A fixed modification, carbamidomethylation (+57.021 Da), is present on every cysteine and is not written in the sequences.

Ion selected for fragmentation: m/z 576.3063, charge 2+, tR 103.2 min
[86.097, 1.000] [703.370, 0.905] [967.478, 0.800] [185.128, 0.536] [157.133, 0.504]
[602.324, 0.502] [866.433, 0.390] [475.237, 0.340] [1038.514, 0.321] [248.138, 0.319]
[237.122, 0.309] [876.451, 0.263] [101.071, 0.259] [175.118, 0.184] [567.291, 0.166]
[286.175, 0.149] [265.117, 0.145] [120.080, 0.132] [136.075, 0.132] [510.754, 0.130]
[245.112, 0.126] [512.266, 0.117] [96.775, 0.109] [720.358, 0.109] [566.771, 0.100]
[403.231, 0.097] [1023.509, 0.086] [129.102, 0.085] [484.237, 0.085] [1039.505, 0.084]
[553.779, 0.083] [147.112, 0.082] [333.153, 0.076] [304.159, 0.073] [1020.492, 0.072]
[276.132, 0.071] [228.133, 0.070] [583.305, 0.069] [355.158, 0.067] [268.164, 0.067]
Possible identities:
1. IATYTGQLER: 99%
PTMs: none | Theoretical neutral mass: 1150.5982 Da | Error: -0.2 ppm | Residues the ladder does not order: G6-L8
Assigned peaks: 86.10 immonium L/I | 101.07 immonium Q | 136.08 immonium Y | 157.13 a(2) | 175.12 y(1) | 185.13 b(2) | 237.12 internal TY-CO | 265.12 internal TY | 268.16 b(3)-H2O | 286.18 b(3) | 304.16 y(2) | 475.24 y(8)-H2O^2+ | 484.24 y(8)^2+ | 510.75 y(9)-H2O^2+ | 602.32 y(5) | 703.37 y(6) | 866.43 y(7) | 967.48 y(8) | 1038.51 y(9)

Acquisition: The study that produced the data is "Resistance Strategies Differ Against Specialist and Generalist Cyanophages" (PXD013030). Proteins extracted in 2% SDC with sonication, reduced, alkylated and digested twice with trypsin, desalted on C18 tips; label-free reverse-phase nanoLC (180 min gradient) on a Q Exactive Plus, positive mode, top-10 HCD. Sample details: organism: Synechococcus; treatment: cyanophage infection. The proteins had been digested by trypsin. Frag. method: HCD.